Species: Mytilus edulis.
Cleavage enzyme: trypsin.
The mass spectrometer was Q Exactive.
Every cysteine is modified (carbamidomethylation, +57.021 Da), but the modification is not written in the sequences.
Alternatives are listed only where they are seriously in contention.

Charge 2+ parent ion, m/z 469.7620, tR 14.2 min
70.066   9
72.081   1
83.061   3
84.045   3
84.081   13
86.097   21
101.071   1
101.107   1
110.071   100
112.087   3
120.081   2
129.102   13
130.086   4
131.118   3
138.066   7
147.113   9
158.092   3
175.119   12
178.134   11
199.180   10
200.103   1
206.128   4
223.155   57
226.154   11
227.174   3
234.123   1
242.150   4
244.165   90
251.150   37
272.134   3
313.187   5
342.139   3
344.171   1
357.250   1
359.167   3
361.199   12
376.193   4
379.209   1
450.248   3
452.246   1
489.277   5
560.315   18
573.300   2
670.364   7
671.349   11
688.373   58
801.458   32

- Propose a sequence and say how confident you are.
  HIQQREK
Probability: 98%

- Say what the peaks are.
  110.071 -> H immonium; 688.373 -> y5; 223.155 -> a2; 251.150 -> b2; 801.458 -> y6; 86.097 -> L/I immonium; 560.315 -> y4; 84.081 -> K-17 immonium; 129.102 -> y1-18; 361.199 -> b3-18; 671.349 -> y5-17; 147.113 -> y1; 670.364 -> y5-18; 242.150 -> internal-IQ; 130.086 -> y1-17; 84.045 -> E-18 immonium; 112.087 -> R-17 immonium; 379.209 -> b3; 101.071 -> Q immonium; 101.107 -> K immonium

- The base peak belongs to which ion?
  The signal at m/z 110.071 is annotated H immonium: the immonium ion of histidine.

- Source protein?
  Nuclear export mediator factor NEMF homolog,Nuclear export mediator factor NEMF,Nuclear export mediator factor Nemf,Ribosome quality control complex subunit 2 (MEDL_54888, A0A8S3UGQ1), residues 582 to 588.